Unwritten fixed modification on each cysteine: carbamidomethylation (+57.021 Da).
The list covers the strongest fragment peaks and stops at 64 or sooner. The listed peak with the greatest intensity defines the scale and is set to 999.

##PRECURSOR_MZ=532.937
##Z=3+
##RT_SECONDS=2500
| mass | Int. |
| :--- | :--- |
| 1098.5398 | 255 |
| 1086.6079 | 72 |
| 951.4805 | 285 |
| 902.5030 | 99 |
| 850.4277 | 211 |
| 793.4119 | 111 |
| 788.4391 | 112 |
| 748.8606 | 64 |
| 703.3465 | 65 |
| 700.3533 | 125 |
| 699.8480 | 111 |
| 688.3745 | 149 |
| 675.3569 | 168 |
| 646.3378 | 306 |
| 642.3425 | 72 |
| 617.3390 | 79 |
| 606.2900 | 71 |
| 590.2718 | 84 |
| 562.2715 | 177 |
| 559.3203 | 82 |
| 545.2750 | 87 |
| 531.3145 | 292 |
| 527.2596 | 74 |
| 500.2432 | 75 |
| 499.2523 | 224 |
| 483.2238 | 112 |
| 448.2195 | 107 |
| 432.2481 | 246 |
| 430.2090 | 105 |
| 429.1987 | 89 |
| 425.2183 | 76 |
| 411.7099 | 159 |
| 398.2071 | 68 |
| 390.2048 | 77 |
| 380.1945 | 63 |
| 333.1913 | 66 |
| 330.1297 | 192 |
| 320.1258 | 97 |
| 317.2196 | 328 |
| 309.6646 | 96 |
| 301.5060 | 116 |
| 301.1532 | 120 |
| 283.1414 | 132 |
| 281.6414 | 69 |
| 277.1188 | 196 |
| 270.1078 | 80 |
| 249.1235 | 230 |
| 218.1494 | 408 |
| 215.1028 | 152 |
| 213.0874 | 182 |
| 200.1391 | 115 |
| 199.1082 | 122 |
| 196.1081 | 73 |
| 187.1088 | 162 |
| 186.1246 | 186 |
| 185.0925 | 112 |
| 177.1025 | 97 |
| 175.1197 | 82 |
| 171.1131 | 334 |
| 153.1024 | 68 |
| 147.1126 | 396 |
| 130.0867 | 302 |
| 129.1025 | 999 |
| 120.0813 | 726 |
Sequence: TPDGKFTGFDVDVAK (prob. 99%)
Modified residues: none
Formula: C72H109N17O24
Precursor neutral mass: 1595.789 Da
Order not fixed by the main ion series: T1-P2, G4-K5
Marked peaks:
147.1126 → y1
218.1494 → y2
317.2196 → y3
432.2481 → y4
531.3145 → y5
646.3378 → y6
793.4119 → y7
850.4277 → y8
951.4805 → y9
1098.5398 → y10
642.3425 → y12^2+
699.8480 → y13^2+
199.1082 → b2
499.2523 → b5
129.1025 → y1-H2O
130.0867 → y1-NH3
200.1391 → y2-H2O
171.1131 → a2
527.2596 → p-NH3^3+
185.0925 → PD-CO internal
186.1246 → GK internal
187.1088 → DV-CO internal
213.0874 → PD internal
215.1028 → DV internal
249.1235 → FT internal
270.1078 → PDG internal
301.1532 → DGK internal
320.1258 → GFD internal
330.1297 → DVD internal
333.1913 → GKF internal
398.2071 → PDGK internal
429.1987 → DVDV internal
448.2195 → DGKF internal
545.2750 → PDGKF internal
120.0813 → imm. F
700.3533 → y13^2+ isotope

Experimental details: The analysed material came from Streptomyces peucetius subsp. caesius. The digest was prepared with trypsin. Acquisition: HCD on Q Exactive HF.